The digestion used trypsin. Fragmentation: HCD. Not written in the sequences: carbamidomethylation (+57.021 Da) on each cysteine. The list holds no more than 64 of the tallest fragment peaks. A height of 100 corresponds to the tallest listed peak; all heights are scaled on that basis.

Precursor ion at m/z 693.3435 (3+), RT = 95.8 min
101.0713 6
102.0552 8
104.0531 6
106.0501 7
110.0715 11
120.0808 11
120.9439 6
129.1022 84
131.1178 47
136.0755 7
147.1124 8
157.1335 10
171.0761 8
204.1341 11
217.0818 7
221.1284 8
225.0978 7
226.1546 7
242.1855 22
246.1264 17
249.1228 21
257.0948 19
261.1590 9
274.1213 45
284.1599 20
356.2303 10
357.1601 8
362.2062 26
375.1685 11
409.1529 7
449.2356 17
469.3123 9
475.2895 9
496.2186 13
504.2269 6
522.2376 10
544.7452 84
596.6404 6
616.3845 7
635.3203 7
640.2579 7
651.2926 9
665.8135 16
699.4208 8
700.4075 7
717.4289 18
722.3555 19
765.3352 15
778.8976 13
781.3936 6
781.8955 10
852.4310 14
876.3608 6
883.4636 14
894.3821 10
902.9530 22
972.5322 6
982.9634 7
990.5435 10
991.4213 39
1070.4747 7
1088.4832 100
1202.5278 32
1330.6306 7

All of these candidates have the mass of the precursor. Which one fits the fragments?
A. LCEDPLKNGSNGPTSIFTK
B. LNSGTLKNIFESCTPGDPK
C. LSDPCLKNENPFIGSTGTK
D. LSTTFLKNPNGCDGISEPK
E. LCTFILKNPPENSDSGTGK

It is E, LCTFILKNPPENSDSGTGK. Matched b and y ions: 4 for A, 2 for B, 2 for C, 2 for D and 24 for E.

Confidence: secure
What each peak is: 102.06 -> imm. E; 120.08 -> imm. F; 129.10 -> y1-H2O; 147.11 -> y1; 204.13 -> y2; 221.13 -> int TF-CO; 242.19 -> int LK; 246.13 -> a2; 249.12 -> int TF; 261.16 -> int FI; 274.12 -> b2; 356.23 -> int LKN; 357.16 -> b3-H2O; 362.21 -> y4; 375.17 -> b3; 409.15 -> int CTF; 449.24 -> y5; 469.31 -> int ILKN; 475.29 -> int TFIL; 496.22 -> y10 2+; 504.23 -> b4-H2O; 522.24 -> b4; 544.75 -> y11 2+; 635.32 -> b5; 640.26 -> int PPENSD; 651.29 -> y7; 665.81 -> y13 2+; 722.36 -> y14 2+; 765.34 -> y8; 778.90 -> y15 2+; 852.43 -> y16 2+; 876.36 -> y9-H2O; 894.38 -> y9; 902.95 -> y17 2+; 972.53 -> b8-H2O; 982.96 -> y18 2+; 990.54 -> b8; 991.42 -> y10; 1070.47 -> y11-H2O; 1088.48 -> y11; 1202.53 -> y12; 1330.63 -> y13